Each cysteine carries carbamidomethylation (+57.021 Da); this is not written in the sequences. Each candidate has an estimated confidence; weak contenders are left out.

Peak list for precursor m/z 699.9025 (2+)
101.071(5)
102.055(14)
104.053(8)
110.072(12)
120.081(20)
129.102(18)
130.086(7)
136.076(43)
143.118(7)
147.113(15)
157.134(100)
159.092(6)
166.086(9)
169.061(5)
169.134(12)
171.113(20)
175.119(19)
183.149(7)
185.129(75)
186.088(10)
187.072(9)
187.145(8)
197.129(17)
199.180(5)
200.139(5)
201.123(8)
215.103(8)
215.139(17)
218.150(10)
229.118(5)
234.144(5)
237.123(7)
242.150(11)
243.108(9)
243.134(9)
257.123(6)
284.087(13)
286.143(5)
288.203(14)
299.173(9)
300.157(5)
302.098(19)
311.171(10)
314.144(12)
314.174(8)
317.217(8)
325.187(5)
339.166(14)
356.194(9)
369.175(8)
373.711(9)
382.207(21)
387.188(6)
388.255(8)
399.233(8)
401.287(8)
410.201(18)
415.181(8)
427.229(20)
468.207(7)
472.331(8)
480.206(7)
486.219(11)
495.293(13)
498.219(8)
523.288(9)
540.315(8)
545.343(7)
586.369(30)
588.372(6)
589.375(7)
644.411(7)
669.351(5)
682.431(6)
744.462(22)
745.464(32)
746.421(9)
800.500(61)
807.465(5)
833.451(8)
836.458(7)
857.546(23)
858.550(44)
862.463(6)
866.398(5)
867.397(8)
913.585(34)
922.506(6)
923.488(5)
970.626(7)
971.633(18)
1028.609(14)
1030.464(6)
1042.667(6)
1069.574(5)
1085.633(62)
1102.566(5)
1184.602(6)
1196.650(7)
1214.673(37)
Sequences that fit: {"ALEGDLTLNAILR": 0.99}
PTMs: none | Formula: C61H107N17O20 | Calculated monoisotopic mass: 1397.7878 Da | Error: +1.9 ppm | Matched intensity: 40% | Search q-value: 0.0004 | Source protein: FAS1 domain-containing protein (PSYICH_LOCUS11310, A0A9P0D619) | Location: 280-292 | Precursor neutral mass: 1397.790 Da | Order not fixed by the main ion series: A1-L2, T7-L8, N9-A10
Peak identities: 175.12 y1+ | 288.20 y2+ | 401.29 y3+ | 586.37 y5+ | 800.50 y7+ | 913.59 y8+ | 1028.61 y9+ | 1085.63 y10+ | 1214.67 y11+ | 185.13 b2+ | 314.17 b3+ | 486.22 b5+ | 682.43 y6-NH3+ | 468.21 b5-H2O+ | 157.13 a2+ | 284.09 internal EGD-H2O | 299.17 internal LNA | 300.16 internal LEG | 302.10 internal EGD | 387.19 internal GDLT | 415.18 internal LEGD | 102.06 imm(E)

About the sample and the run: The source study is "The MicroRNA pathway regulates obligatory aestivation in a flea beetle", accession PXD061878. Species: Psylliodes chrysocephalus. The sample: material: whole body, adult females (pool of 4). The peptides result from digestion with trypsin. Tandem mass spectra were obtained on Q Exactive by means of HCD fragmentation.